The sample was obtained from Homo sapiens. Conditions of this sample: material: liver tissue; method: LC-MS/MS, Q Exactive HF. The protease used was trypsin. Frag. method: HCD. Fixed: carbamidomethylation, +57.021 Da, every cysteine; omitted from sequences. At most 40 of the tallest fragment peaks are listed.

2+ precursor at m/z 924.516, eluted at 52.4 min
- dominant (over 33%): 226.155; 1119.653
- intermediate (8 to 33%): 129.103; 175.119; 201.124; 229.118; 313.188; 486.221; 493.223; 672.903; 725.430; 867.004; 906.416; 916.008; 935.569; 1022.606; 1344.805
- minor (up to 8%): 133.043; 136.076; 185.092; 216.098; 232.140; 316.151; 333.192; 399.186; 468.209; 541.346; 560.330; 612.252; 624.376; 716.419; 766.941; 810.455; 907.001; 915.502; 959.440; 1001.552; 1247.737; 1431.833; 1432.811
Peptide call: DLSTSPKPSPIPSPVLGR, probability 99%
Mods: none
Bond coverage: 13 of 17
Source protein: EH domain-binding protein 1 (EHBP1, Q8NDI1)
Location: 424-441
Protein's organism: Homo sapiens
Stretches of unproven order: P10-I11, P12-S13, P14-L16
Ion assignments:
y1 175.12
internal SP 185.09
a2 201.12
internal PK 226.16
b2 229.12
y2 232.14
internal SPK 313.19
b3 316.15
b4-H2O 399.19
b5-H2O 486.22
y5 541.35
y11++ 560.33
y12++ 624.38
y13++ 672.90
y14++ 716.42
y7 725.43
y15++ 766.94
y16++ 810.46
y17++ 867.00
precursor-H2O++ 915.50
precursor-NH3++ 916.01
y9 935.57
y10 1022.61
y11 1119.65
y12 1247.74
y13 1344.81
y14 1431.83